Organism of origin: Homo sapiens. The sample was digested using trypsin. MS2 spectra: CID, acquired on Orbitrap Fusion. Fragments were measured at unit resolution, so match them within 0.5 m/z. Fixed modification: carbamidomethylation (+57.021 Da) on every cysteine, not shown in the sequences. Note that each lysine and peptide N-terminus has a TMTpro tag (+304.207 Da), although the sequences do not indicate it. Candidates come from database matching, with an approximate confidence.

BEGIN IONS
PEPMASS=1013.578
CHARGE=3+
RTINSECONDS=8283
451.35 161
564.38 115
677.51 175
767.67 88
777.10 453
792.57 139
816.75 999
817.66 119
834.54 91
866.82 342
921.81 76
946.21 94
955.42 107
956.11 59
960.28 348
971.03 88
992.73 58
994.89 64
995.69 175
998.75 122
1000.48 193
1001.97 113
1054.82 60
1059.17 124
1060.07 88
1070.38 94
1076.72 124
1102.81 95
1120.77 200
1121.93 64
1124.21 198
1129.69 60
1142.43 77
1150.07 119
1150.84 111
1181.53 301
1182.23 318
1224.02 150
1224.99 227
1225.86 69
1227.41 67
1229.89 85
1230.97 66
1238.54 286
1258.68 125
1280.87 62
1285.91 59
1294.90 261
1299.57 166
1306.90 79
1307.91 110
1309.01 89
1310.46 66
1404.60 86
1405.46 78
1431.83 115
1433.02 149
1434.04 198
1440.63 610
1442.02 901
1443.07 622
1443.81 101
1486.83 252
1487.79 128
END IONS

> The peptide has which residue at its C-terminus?
K, that is, lysine.

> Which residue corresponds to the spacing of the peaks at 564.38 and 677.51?
The distance between the peaks is 113.13, which fits the residue mass of leucine or isoleucine (L/I), 113.08.

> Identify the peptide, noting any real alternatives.
HSNLMLEELDKAQEDILK [99%]

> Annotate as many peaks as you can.
451.35 = y1 | 564.38 = y2 | 677.51 = y3 | 777.10 = y8++ | 792.57 = y4 | 834.54 = y9++ | 866.82 = y17+++ | 960.28 = b11++ | 995.69 = b12++ | 1000.48 = b6 | 1076.72 = y13++ | 1120.77 = y7 | 1121.93 = y7 13C | 1124.21 = b14++ | 1129.69 = b7 | 1142.43 = y14++ | 1181.53 = b15++ | 1238.54 = b16++ | 1258.68 = b8 | 1285.91 = b17-H2O++ | 1294.90 = b17++ | 1299.57 = y17++ | 1486.83 = b10 | 1487.79 = b10 13C

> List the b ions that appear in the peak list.
b6, b7, b8, b10, b11, b12, b14, b15, b16 and b17.

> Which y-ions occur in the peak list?
y1, y2, y3, y4, y7, y8, y9, y13, y14 and y17.